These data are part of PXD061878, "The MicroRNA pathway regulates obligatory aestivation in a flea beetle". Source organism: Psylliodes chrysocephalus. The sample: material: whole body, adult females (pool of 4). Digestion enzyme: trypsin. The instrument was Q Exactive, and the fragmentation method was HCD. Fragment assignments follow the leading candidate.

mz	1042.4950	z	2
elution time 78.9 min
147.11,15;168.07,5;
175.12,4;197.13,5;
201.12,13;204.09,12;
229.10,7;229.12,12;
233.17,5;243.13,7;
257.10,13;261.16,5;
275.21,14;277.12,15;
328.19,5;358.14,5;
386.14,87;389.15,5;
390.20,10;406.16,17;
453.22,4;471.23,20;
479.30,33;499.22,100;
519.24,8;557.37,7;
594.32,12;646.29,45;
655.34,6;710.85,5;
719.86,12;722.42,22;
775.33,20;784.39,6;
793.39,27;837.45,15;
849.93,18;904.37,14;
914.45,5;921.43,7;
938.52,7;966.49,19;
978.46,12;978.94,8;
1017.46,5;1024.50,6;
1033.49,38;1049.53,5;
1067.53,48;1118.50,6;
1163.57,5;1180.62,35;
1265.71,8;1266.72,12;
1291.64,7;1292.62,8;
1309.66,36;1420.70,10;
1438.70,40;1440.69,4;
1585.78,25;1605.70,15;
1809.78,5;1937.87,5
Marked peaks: y(1) (147.11), y(2) (275.21), y(4) (479.30), y(5) (594.32), y(6) (722.42), y(7) (837.45), y(8) (966.49), y(9) (1067.53), y(10) (1180.62), y(11) (1309.66), y(11) 2+ (655.34), y(12) (1438.70), y(12) 2+ (719.86), y(13) (1585.78), y(13) 2+ (793.39), y(14) 2+ (849.93), y(15) 2+ (914.45), b(2) (257.10), b(3) (386.14), b(4) (499.22), b(5) (646.29), b(6) (775.33), b(7) (904.37), b(8) (1017.46), b(9) (1118.50), b(13) (1605.70), b(15) (1809.78), b(16) (1937.87), y(9)-H2O (1049.53), y(11)-H2O (1291.64), y(12)-H2O (1420.70), y(12)-H2O 2+ (710.85), y(13)-H2O 2+ (784.39), a(2) (229.10), a(3) (358.14), a(4) (471.23), p-H2O 2+ (1033.49), int(LF-CO) (233.17), int(LE) (243.13), int(LF) (261.16), int(FE) (277.12), int(ELF) (390.20), int(FEE) (406.16), int(ELFE) (519.24)
Proposed sequence: C[Pyro-carbamidomethyl]LELFEELTEDKDGFKK, probability 75%
Precursor neutral mass: 2082.975 Da